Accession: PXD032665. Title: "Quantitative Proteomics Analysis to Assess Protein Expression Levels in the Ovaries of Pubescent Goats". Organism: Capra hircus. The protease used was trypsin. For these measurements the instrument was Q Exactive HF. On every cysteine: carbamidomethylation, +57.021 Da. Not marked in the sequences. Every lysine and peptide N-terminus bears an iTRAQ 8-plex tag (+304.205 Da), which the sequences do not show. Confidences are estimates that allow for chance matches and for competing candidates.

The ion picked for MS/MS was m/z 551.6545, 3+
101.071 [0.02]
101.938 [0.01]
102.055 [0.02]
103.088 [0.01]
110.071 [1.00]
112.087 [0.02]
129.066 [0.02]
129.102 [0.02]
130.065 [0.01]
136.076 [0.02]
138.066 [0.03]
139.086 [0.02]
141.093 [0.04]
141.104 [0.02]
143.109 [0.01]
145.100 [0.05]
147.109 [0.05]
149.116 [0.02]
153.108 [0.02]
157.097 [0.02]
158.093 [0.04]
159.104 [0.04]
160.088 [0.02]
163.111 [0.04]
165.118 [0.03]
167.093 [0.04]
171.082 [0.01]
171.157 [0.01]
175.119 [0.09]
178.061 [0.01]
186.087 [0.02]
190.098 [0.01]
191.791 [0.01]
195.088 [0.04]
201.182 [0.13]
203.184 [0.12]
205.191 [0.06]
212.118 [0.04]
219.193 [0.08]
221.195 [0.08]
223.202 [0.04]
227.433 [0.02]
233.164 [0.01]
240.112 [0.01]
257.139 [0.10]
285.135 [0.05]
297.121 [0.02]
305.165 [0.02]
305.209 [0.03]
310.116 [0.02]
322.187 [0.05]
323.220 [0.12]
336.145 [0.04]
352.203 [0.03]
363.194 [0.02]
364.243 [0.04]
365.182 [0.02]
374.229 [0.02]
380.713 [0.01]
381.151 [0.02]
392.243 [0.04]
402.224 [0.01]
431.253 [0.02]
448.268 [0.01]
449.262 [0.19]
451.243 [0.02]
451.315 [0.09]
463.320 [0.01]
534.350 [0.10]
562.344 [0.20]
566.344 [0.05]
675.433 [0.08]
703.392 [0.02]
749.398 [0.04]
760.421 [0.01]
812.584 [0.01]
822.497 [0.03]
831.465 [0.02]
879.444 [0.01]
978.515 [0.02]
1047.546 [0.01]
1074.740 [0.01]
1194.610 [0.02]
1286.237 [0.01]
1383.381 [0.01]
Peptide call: SGIIFAGHDK (prob. 99%)
Modified residues: only the fixed ones; Calculated mass: 1651.9507 Da; Precursor error: -5.5 ppm; Intensity explained: 52%; Bonds covered: 9 of 9; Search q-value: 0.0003; Source protein: Limbic system associated membrane protein (LSAMP, A0A452E1Y2); Position in protein: 35-44; Organism: Capra hircus
Labelled peaks:
101.071	int AG-CO
110.071	Imm-H
129.066	int AG
167.093	int GH-CO
195.088	int GH
305.209	intact tag
352.203	y3++
364.243	a1+
380.713	y4++
381.151	int AGHD
392.243	b1+
431.253	b2-H2O+
449.262	b2+
451.315	y1+
534.350	a3+
562.344	b3+
566.344	y2+
675.433	b4+
703.392	y3+
760.421	y4+
822.497	b5+
831.465	y5+
978.515	y6+